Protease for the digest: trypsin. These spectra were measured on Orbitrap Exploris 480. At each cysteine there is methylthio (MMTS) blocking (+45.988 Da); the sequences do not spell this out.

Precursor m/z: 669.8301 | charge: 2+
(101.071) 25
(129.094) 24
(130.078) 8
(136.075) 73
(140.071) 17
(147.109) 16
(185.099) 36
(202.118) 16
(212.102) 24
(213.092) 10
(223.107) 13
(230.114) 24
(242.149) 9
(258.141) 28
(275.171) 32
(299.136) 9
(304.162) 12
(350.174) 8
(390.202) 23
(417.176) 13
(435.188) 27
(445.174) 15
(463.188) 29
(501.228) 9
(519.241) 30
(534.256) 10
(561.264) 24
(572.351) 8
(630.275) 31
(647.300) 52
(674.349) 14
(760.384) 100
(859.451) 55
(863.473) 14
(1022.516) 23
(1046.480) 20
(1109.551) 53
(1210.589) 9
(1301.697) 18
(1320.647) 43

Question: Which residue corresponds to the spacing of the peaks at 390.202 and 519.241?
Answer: Observed difference: 129.039. Matching residue: glutamate (E). Residue mass: 129.043.

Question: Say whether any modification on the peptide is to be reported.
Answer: None.

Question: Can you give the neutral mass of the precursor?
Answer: The neutral mass is 1337.646 Da, from (m/z − 1.00728) × 2.

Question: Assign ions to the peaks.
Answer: 275.171 = y2, 390.202 = y3, 519.241 = y4, 647.300 = y5, 760.384 = y6, 859.451 = y7, 1022.516 = y8, 1109.551 = y9, 1210.589 = y10, 230.114 = b2, 501.228 = y4-H2O, 630.275 = y5-NH3, 212.102 = b2-H2O, 299.136 = b3-H2O, 463.188 = b4-NH3, 561.264 = b5-H2O, 674.349 = b6-H2O, 1046.480 = b9-H2O, 101.071 = a1, 202.118 = a2, 242.149 = int. IQ, 350.174 = int. SYV, 136.075 = Y immonium

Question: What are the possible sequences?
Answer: QTSYVIQEDQK
Probability: 0.99